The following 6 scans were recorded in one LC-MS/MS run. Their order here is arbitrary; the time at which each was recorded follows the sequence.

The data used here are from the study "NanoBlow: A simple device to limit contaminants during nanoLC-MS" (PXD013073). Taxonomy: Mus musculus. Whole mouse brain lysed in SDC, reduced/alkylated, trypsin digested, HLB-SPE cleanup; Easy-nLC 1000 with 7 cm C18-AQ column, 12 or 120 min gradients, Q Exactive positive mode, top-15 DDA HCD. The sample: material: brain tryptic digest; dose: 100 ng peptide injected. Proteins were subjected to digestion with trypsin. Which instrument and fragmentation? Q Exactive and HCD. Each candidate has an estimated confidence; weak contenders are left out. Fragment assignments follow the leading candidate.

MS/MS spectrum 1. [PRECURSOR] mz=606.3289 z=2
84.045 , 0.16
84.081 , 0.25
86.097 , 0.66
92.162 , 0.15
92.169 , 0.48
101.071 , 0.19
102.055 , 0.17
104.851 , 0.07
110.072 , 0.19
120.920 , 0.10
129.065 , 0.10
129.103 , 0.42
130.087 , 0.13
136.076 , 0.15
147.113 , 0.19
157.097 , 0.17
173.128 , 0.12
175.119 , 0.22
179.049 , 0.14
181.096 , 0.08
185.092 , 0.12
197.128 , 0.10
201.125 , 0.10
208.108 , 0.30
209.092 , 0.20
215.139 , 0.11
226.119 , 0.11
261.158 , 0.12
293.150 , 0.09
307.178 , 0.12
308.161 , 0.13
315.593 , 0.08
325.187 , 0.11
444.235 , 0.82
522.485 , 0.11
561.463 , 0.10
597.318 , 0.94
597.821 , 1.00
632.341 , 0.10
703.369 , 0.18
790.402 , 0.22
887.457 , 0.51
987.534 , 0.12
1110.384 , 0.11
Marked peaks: {"y1 +R": 175.119, "y5": 632.341, "y6 +A": 703.369, "y7 +S": 790.402, "y8 +P": 887.457, "y8^2": 444.235, "b2 +QP": 226.119, "b3 +V": 325.187, "b2-18": 208.108, "b2-17": 209.092, "b3-18": 307.178, "b3-17": 308.161, "a1": 101.071, "precursor-18^2": 597.318, "precursor-17^2": 597.821, "int. PS-28": 157.097, "int. TV-28": 173.128, "int. PS": 185.092, "int. PV": 197.128, "int. TV": 201.125, "imm. E-18": 84.045, "imm. E": 102.055}
Top candidate: QPVPSAQETVR - 99%
Eluted at 27.0 min

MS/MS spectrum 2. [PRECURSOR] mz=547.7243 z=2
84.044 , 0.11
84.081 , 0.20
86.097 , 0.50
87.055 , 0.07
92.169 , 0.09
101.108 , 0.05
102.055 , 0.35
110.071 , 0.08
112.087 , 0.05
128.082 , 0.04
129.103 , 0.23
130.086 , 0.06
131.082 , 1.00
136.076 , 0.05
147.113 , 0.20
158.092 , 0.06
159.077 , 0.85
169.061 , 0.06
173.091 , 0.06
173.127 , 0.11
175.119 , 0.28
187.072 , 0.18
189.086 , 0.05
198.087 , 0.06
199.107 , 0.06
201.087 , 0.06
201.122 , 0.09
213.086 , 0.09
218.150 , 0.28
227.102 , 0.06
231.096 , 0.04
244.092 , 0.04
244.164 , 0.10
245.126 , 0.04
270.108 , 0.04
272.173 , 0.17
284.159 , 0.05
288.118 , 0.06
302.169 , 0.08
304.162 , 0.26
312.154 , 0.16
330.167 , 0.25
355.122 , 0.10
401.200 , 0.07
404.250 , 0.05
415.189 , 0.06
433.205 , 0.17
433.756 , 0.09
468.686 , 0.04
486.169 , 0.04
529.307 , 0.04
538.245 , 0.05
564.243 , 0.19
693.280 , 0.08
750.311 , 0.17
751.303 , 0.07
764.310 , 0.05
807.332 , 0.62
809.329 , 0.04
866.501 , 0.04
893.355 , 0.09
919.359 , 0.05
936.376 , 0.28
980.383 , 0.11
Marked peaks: {"y1 +R": 175.119, "y2 +E": 304.162, "y3 +E": 433.205, "y4 +M": 564.243, "y6 +GE": 750.311, "y7 +G": 807.332, "y8 +E": 936.376, "y8^2": 468.686, "b2 +SA": 159.077, "b3 +E": 288.118, "y1-17": 158.092, "b3-18": 270.108, "a2": 131.082, "int. EG-18": 169.061, "int. AE-28": 173.091, "int. EG": 187.072, "int. AE": 201.087, "int. EGG": 244.092, "imm. E-18": 84.044, "imm. E": 102.055, "imm. R-17": 112.087}
Top candidate: SAEGGEMEER - 99%
Eluted at 12.0 min

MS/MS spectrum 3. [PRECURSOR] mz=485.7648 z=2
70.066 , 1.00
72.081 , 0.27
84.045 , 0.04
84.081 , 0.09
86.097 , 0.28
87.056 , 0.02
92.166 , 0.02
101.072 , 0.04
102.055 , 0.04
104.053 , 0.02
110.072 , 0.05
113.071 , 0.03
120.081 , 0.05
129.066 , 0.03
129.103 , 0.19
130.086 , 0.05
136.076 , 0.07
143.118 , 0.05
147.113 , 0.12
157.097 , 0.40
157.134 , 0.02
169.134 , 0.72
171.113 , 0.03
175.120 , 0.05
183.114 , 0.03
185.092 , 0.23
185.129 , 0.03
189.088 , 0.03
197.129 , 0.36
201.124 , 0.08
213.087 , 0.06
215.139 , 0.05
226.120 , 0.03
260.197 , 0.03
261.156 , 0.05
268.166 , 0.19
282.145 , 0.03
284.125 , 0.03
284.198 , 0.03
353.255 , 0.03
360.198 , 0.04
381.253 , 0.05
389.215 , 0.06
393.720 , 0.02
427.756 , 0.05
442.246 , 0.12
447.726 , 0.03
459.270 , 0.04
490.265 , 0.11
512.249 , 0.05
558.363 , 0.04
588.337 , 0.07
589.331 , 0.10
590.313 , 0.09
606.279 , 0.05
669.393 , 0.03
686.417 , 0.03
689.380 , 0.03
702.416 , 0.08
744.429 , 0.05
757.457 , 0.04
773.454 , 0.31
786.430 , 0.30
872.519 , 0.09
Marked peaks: {"y1 +R": 175.120, "y4 +AGG": 360.198, "y5 +V": 459.270, "y6 +M": 590.313, "y7 +V": 689.380, "y8 +P": 786.430, "y8^2": 393.720, "y9^2 +P": 442.246, "b2 +SP": 185.092, "b3 +P": 282.145, "b5 +VM": 512.249, "a2": 157.097, "imm. P": 70.066, "imm. V": 72.081, "imm. M": 104.053}
Top candidate: SPPVMVAGGR - 99%
Probably co-isolated: DPAQGQLLK [z=2] - y1 147.113, b2 213.087, y2 260.197, b3 284.125, y5 558.363, y6 686.417, y7 757.457
Eluted at 31.3 min

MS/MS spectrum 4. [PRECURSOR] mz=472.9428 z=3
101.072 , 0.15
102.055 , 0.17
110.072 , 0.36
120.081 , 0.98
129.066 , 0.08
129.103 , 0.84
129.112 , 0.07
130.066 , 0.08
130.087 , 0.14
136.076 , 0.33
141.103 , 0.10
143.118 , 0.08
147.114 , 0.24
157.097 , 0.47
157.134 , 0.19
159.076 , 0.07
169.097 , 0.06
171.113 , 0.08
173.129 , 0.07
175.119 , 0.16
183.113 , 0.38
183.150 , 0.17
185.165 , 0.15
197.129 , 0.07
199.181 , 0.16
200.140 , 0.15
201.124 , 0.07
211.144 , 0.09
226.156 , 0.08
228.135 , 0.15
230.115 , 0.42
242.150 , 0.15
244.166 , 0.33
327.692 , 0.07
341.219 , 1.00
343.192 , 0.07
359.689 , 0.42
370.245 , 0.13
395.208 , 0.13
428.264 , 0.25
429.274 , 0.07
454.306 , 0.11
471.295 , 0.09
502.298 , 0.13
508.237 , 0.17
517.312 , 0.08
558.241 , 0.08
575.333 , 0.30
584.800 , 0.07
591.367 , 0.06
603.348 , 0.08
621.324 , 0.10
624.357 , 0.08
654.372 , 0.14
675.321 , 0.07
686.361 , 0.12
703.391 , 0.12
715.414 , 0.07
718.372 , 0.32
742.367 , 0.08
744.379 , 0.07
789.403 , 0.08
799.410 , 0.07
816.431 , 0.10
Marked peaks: {"y1 +K": 147.114, "y2 +P": 244.166, "y3 +P": 341.219, "y3^2": 171.113, "y4 +I": 454.306, "y6 +NF": 715.414, "b3 +KQI": 370.245, "b4 +F": 517.312, "b7 +GQN": 816.431, "y1-18": 129.103, "y1-17": 130.087, "y2-18": 226.156, "b7-17": 799.410, "imm. Q": 101.072, "imm. F": 120.081}
Top candidate: KQIFGQNFIPPK - 99%
Eluted at 54.8 min

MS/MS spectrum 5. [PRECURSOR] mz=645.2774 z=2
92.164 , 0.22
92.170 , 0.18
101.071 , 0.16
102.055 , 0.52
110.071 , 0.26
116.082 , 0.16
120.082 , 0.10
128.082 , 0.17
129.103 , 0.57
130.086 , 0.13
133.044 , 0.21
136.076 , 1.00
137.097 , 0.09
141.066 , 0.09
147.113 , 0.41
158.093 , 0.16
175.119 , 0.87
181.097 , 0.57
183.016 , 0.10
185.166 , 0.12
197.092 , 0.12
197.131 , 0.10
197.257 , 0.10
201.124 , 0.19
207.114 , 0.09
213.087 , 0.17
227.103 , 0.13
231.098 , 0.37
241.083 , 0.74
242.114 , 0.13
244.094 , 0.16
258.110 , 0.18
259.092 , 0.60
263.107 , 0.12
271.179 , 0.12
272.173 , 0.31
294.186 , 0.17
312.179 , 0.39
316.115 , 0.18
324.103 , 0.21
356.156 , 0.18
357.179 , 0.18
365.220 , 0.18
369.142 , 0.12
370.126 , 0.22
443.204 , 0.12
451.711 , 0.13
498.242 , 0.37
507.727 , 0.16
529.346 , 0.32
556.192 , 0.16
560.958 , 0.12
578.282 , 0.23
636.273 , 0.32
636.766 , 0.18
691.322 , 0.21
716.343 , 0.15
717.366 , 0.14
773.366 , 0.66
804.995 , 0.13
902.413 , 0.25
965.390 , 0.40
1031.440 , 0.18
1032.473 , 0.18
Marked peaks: {"y1 +R": 175.119, "y2 +H": 312.179, "y4 +GE": 498.242, "y6 +AF": 716.343, "y7 +G": 773.366, "y8 +E": 902.413, "y8^2": 451.711, "y9 +E": 1031.440, "b2 +EE": 259.092, "y1-17": 158.093, "y8-17^2": 443.204, "y9-17^2": 507.727, "b2-18": 241.083, "b3-18": 370.126, "b5-18": 556.192, "a1": 102.055, "a2": 231.098, "precursor-18^2": 636.273, "precursor-17^2": 636.766, "int. EGA": 258.110, "int. EEG": 316.115, "imm. H": 110.071, "imm. F": 120.082}
Top candidate: EEEEGAFGEHR - 99%
Eluted at 17.8 min

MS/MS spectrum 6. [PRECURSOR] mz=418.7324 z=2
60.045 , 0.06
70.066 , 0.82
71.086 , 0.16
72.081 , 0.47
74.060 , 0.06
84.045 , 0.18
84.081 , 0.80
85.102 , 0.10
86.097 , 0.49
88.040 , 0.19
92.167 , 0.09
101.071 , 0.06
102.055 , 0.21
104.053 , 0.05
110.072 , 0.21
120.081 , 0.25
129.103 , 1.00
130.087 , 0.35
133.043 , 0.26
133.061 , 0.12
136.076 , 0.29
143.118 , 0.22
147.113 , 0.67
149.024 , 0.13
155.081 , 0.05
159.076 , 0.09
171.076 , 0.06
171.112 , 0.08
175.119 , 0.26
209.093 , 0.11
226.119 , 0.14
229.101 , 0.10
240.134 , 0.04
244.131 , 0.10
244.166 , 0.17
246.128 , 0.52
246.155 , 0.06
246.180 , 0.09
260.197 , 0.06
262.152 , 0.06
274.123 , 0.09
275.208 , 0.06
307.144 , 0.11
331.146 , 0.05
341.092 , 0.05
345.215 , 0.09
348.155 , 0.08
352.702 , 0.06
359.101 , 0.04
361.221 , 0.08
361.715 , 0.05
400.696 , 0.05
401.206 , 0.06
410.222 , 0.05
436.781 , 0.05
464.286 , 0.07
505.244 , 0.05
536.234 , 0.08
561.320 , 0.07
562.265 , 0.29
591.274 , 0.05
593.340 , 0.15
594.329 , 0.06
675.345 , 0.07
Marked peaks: {"y1 +K": 147.113, "y2 +V": 246.180, "y4 +AF": 464.286, "y5 +E": 593.340, "y6^2 +K": 361.221, "b2 +DK": 244.131, "b5 +EAF": 591.274, "y1-18": 129.103, "y1-17": 130.087, "y6-17^2": 352.702, "b2-18": 226.119, "a1": 88.040, "precursor-17^2": 410.222, "int. EAF": 348.155, "imm. V": 72.081, "imm. E-18": 84.045, "imm. K-17": 84.081, "imm. E": 102.055, "imm. F": 120.081}
Top candidate: DKEAFVK - 98%
Eluted at 15.1 min